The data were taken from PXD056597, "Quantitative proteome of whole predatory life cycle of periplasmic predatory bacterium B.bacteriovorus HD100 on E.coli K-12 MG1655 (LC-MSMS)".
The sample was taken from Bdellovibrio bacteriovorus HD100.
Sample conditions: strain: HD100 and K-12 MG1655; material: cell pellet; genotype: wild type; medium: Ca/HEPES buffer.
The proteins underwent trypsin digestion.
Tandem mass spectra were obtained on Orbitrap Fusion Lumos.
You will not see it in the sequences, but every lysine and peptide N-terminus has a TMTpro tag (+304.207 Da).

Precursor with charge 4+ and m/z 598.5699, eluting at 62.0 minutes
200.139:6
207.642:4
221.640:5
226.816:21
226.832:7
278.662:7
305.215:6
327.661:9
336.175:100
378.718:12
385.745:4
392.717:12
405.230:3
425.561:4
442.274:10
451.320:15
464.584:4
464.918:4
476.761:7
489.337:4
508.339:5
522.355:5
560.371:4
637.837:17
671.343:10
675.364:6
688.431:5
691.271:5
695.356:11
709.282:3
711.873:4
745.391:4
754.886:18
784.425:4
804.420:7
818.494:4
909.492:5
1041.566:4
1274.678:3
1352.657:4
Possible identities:
1. HNDLVSFPYEDRYK (99%)
Modifications: only the fixed ones
Chemical formula: C97[13C]14H165N23[15N]4O31
Monoisotopic mass: 2390.2516 Da
Intensity explained: 64%
Bond coverage: 8 of 13
Taxon: Bdellovibrio bacteriovorus
Order not fixed by the main ion series: S6-F7, P8-D11, R12-Y13
Fragment matches: 451.320 -> y1, 385.745 -> y3^2, 1274.678 -> y7, 637.837 -> y7^2, 425.561 -> y7^3, 754.886 -> y9^2, 804.420 -> y10^2, 442.274 -> b1, 221.640 -> b1^2, 278.662 -> b2^2, 671.343 -> b3, 336.175 -> b3^2, 784.425 -> b4, 392.717 -> b4^2, 327.661 -> b3-17^2, 476.761 -> b6-18^2, 305.215 -> whole tag